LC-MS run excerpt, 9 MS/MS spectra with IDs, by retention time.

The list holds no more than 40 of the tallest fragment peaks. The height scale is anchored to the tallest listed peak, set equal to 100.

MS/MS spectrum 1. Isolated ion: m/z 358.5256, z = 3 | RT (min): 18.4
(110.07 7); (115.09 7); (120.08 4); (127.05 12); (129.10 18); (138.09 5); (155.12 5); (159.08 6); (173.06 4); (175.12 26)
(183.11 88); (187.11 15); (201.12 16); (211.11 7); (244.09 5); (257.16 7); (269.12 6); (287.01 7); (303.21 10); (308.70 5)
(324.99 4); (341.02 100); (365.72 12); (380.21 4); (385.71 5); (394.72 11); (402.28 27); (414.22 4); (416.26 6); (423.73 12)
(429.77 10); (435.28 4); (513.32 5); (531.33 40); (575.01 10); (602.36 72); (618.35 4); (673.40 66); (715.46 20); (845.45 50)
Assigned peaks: {"173.06": "internal-GD", "175.12": "y(1)", "201.12": "a(2)", "211.11": "b(2)-H2O", "244.09": "internal-GDA", "257.16": "y(4)-H2O²⁺", "303.21": "y(2)", "385.71": "y(7)-H2O²⁺", "394.72": "y(7)²⁺", "402.28": "y(3)", "414.22": "y(8)-H2O²⁺", "513.32": "y(4)-H2O", "531.33": "y(4)", "602.36": "y(5)", "673.40": "y(6)", "845.45": "y(8)"}
Call: EVGDAAEVKR (99%)
Cleavages seen: 8 of 9 | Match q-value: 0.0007 | Protein match: DNA polymerase epsilon catalytic subunit A (POLE, Q07864)

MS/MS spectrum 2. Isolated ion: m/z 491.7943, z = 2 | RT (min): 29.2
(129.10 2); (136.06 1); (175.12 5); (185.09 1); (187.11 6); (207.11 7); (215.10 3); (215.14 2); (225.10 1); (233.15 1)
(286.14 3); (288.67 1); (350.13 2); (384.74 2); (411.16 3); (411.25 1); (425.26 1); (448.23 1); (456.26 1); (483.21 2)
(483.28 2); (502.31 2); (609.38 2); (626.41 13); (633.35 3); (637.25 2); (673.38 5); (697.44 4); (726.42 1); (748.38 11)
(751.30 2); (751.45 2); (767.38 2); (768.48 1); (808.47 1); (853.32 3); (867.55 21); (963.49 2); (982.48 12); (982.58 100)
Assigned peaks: {"175.12": "y(1)", "187.11": "a(2)", "215.10": "b(2)", "286.14": "b(3)", "384.74": "y(7)²⁺", "483.28": "precursor-NH3²⁺", "609.38": "y(5)-NH3", "626.41": "y(5)", "697.44": "y(6)", "751.45": "y(7)-NH3", "768.48": "y(7)", "808.47": "b(8)", "867.55": "y(8)", "982.58": "precursor"}
Call: DVAAPVVRR (99%)
Cleavages seen: 5 of 8 | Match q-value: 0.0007 | Protein match: Neurotrimin (NTM, Q9P121)

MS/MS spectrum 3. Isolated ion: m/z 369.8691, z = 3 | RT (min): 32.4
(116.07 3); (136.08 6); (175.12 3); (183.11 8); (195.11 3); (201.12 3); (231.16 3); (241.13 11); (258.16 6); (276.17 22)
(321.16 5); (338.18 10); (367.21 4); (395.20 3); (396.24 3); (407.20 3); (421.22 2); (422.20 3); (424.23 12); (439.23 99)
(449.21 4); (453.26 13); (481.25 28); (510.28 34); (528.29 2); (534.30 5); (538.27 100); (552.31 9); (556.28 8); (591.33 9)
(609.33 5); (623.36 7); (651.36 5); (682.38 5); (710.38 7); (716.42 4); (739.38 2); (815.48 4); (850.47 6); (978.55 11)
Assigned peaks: {"136.08": "imm(Y)", "201.12": "a(2)", "241.13": "b(5)-H2O²⁺", "258.16": "internal-TR", "321.16": "y(2)-NH3", "338.18": "y(2)", "367.21": "b(3)-H2O", "421.22": "y(3)-H2O", "422.20": "y(3)-NH3", "424.23": "b(4)-H2O", "439.23": "y(3)", "481.25": "b(5)-H2O", "528.29": "a(6)", "534.30": "y(4)-H2O", "538.27": "b(6)-H2O", "552.31": "y(4)", "556.28": "b(6)", "591.33": "y(5)-H2O", "609.33": "y(5)", "651.36": "b(7)-H2O", "978.55": "y(9)"}
Call: EVRGGGLTRY (99%)
Cleavages seen: 5 of 9 | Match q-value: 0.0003 | Protein match: SKA complex subunit 1 (SKA1, Q96BD8)

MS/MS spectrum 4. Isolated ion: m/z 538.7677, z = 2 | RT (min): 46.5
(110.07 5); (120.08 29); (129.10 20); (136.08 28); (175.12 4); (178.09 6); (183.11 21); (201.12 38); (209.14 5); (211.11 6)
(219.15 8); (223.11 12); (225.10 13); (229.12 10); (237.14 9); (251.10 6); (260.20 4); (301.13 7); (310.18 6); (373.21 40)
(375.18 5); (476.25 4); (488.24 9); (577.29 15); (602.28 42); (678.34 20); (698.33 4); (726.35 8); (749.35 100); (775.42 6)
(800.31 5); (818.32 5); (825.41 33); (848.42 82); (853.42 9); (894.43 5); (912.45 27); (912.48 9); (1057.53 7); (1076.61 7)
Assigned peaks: {"120.08": "imm(F)", "129.10": "y(1)-H2O", "201.12": "a(2)", "211.11": "b(2)-H2O", "229.12": "b(2)", "310.18": "b(3)-H2O", "373.21": "y(3)", "375.18": "y(6)²⁺", "488.24": "y(4)", "602.28": "y(5)", "749.35": "y(6)", "848.42": "y(7)"}
Call: EVVFNDPEK (99%)
Cleavages seen: 5 of 8 | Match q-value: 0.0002 | Protein match: Thioredoxin-interacting protein (TXNIP, Q9H3M7)

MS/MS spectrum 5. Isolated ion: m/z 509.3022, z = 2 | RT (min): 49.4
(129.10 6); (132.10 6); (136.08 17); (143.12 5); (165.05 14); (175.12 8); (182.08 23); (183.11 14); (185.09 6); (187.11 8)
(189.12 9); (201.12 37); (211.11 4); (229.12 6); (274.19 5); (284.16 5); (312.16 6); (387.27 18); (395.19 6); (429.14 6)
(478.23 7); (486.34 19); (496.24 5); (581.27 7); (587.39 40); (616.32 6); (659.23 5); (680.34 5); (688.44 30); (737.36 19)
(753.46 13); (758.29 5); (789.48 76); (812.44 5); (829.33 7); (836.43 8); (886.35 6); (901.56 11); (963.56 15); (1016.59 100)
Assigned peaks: {"175.12": "y(1)", "201.12": "a(2)", "211.11": "b(2)-H2O", "229.12": "b(2)", "274.19": "y(2)", "312.16": "b(3)-H2O", "387.27": "y(3)", "486.34": "y(4)", "587.39": "y(5)", "688.44": "y(6)", "789.48": "y(7)"}
Call: EVTTTVLVR (99%)
Cleavages seen: 7 of 8 | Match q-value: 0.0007 | Protein match: Intercellular adhesion molecule 1 (ICAM1, P05362)

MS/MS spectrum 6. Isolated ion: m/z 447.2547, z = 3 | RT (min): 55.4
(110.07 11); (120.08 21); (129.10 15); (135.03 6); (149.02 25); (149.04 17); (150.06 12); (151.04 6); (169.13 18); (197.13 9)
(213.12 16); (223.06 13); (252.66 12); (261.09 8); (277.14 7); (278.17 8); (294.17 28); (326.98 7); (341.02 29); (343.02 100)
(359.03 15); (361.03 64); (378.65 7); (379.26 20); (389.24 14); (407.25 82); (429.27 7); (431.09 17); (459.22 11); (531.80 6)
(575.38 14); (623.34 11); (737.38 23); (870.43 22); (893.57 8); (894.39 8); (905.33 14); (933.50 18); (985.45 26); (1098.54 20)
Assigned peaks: {"110.07": "imm(H)", "120.08": "imm(F)", "252.66": "b(4)²⁺", "277.14": "b(2)-NH3", "294.17": "b(2)", "379.26": "a(3)", "389.24": "b(3)-H2O", "407.25": "b(3)", "459.22": "internal-NSKE", "623.34": "y(5)", "737.38": "y(6)", "933.50": "y(8)"}
Call: RHLPVNSKEFL (99%)
Cleavages seen: 5 of 10 | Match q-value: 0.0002 | Protein match: CCAAT/enhancer-binding protein zeta (CEBPZ, Q03701)

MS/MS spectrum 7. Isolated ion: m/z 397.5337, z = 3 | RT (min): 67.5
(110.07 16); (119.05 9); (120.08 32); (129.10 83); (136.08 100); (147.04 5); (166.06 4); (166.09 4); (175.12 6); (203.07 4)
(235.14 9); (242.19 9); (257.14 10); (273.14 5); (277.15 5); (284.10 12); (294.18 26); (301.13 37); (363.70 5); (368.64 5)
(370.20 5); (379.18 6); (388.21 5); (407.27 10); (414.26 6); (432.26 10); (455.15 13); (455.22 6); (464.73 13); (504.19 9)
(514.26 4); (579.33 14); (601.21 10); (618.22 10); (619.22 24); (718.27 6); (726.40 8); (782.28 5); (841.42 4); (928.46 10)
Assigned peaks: {"120.08": "imm(F)", "136.08": "imm(Y)", "175.12": "y(1)", "235.14": "a(2)", "363.70": "y(5)²⁺", "432.26": "y(3)", "464.73": "y(7)²⁺", "514.26": "y(8)²⁺", "579.33": "y(4)", "726.40": "y(5)", "841.42": "y(6)", "928.46": "y(7)"}
Call: YVSDFFKER (99%)
Cleavages seen: 7 of 8 | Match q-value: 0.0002 | Protein match: Phospholipid phosphatase 1 (PLPP1, O14494)

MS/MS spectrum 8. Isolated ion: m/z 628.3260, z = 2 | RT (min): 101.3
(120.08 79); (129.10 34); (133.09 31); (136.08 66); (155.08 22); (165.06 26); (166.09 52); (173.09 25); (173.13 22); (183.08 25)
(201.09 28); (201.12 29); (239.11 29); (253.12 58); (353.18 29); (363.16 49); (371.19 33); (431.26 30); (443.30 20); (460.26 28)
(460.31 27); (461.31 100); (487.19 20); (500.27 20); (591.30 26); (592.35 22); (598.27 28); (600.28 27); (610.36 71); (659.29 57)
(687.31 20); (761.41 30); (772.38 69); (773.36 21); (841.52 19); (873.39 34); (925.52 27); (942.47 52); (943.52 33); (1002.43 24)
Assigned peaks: {"136.08": "imm(Y)", "173.09": "a(2)", "183.08": "b(2)-H2O", "201.09": "b(2)", "353.18": "b(4)-H2O", "371.19": "b(4)", "460.26": "internal-ISKM", "659.29": "y(5)", "772.38": "y(6)", "925.52": "b(9)-H2O", "942.47": "y(8)", "943.52": "b(9)"}
Call: EAIGIISKMMY (99%)
Cleavages seen: 6 of 10 | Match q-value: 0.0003 | Protein match: Condensin complex subunit 1 (NCAPD2, Q15021)
Probable second peptide in the scan: AHDYISWESF, charge 2, m/z 627.78; its peaks: y(1) 166.09, y(2) 253.12, b(4) 487.19, b(5) 600.28, b(6) 687.31, b(7) 873.39, b(8) 1002.43

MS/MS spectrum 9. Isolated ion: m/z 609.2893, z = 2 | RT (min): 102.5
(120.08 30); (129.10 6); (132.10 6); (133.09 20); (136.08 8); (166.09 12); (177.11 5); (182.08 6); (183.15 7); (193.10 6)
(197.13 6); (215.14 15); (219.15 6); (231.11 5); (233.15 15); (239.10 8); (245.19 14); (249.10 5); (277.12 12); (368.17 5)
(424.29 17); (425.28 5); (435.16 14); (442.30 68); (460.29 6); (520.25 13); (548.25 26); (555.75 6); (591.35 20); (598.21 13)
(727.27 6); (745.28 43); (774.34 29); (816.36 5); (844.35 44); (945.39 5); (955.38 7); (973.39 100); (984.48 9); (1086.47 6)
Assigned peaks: {"120.08": "imm(F)", "132.10": "y(1)", "245.19": "y(2)", "598.21": "b(5)", "727.27": "b(6)-H2O", "745.28": "b(6)", "816.36": "a(7)", "844.35": "b(7)", "945.39": "a(8)", "955.38": "b(8)-H2O", "973.39": "b(8)", "1086.47": "b(9)"}
Call: THDEDFVELL (99%)
Cleavages seen: 5 of 9 | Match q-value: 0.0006 | Protein match: DNA repair protein RAD50 (RAD50, Q92878)

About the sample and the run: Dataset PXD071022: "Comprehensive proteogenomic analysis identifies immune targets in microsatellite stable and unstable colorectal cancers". The sample was sourced from Homo sapiens. Sample details: material: primary tumor tissue (colon); clinical group: colorectal adenocarcinoma; extract: HLA class I peptides (W6/32 immunoprecipitation). Peptides analyzed as is, no protease digest. Tandem mass spectra were obtained on Orbitrap Ascend.